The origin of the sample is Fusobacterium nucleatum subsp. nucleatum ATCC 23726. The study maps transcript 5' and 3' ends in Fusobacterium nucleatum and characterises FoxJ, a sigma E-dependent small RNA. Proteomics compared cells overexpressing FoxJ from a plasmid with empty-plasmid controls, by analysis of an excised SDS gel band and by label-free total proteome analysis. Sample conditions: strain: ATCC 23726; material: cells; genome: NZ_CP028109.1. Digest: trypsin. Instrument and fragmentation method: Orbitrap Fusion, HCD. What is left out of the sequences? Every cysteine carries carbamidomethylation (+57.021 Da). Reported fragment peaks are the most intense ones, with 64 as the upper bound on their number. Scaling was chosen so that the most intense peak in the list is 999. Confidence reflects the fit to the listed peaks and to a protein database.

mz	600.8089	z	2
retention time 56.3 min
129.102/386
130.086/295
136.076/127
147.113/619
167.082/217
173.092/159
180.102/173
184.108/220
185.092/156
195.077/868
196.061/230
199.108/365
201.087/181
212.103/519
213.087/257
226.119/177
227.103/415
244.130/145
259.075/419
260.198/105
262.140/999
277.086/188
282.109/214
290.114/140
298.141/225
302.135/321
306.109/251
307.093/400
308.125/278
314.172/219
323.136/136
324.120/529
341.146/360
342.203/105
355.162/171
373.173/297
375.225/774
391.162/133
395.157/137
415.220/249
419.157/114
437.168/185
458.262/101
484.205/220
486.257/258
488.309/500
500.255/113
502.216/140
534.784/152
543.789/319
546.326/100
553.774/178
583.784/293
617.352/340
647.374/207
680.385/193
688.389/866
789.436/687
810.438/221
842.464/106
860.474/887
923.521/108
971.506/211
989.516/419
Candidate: NPEATAEIIDK 0.99
Precursor mass error: -0.1 ppm; Explained intensity: 70%; Cleavages seen: 10 of 10; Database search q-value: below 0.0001; Protein match: Putative acyl carrier protein (HMPREF0397_0910, D5RCH5); Position in protein: 373-383; Measured neutral mass: 1199.603 Da; Residues whose order the peaks leave open: none
Ion assignments: 129.102 [y1-H2O], 130.086 [y1-NH3], 147.113 [y1], 173.092 [internal-AT], 184.108 [a2], 195.077 [b2-NH3], 199.108 [internal-PE-CO], 201.087 [internal-EA], 212.103 [b2], 227.103 [internal-PE], 244.130 [y2-H2O], 262.140 [y2], 298.141 [internal-PEA], 302.135 [internal-EAT], 314.172 [internal-AEI], 323.136 [b3-H2O], 324.120 [b3-NH3], 341.146 [b3], 342.203 [internal-IID], 373.173 [internal-EATA], 375.225 [y3], 395.157 [b4-NH3], 415.220 [internal-TAEI], 486.257 [y9-H2O²⁺], 488.309 [y4], 534.784 [y10-H2O²⁺], 543.789 [y10²⁺], 617.352 [y5], 688.389 [y6], 789.436 [y7], 842.464 [y8-H2O], 860.474 [y8], 971.506 [y9-H2O], 989.516 [y9]
Further peaks fit a co-eluting peptide: EM(ox)IYTANTIK [z=2] - 260.198 [y2], 277.086 [b2], 546.326 [y5], 647.374 [y6], 810.438 [y7], 923.521 [y8]